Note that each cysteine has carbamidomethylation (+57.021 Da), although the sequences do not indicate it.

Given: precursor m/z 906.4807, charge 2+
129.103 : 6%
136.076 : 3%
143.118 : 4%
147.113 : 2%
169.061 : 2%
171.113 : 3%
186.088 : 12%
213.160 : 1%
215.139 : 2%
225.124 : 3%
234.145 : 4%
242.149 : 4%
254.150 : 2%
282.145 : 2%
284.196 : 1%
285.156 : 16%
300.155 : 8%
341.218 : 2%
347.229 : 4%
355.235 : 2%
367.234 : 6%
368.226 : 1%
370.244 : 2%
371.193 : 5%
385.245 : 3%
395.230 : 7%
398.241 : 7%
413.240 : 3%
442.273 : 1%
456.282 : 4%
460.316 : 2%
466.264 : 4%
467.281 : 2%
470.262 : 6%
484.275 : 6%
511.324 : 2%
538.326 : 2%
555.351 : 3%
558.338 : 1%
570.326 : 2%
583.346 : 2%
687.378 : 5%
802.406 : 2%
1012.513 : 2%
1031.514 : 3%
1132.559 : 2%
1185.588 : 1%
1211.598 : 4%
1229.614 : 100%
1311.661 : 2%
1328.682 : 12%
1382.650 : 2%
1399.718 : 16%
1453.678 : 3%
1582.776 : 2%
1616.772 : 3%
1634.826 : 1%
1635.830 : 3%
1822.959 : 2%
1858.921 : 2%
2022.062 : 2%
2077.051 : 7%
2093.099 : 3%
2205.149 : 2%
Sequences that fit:
1) ELGIAVPTTQDEVAAAAR | 0.99
Mods: none
Calculated mass: 1810.9425 Da
Precursor error: +2.4 ppm
Explained intensity: 69%
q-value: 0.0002
Measured neutral mass: 1810.947 Da
Matched peaks:
- 143.118: int LG-CO
- 171.113: int LG
- 215.139: a2
- 225.124: b2-H2O
- 242.149: int GIA
- 282.145: b3-H2O
- 284.196: int LGI
- 285.156: int AAAA
- 300.155: b3
- 341.218: int GIAV
- 355.235: int LGIA
- 371.193: int EVAA
- 385.245: a4
- 395.230: b4-H2O
- 413.240: b4
- 456.282: a5
- 466.264: b5-H2O
- 484.275: b5
- 555.351: a6
- 558.338: y6
- 583.346: b6
- 687.378: y7
- 802.406: y8
- 1031.514: y10
- 1132.559: y11
- 1211.598: y12-H2O
- 1229.614: y12
- 1311.661: y13-NH3
- 1328.682: y13
- 1399.718: y14

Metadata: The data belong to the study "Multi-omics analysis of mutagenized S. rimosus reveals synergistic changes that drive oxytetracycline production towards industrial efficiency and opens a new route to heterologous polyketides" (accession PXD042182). Origin (species): Streptomyces rimosus subsp. rimosus. Sample details: material: cells. Digestion: trypsin. These spectra were measured on Q Exactive HF. The software merged each recognised isotope cluster into one peak at charge 1.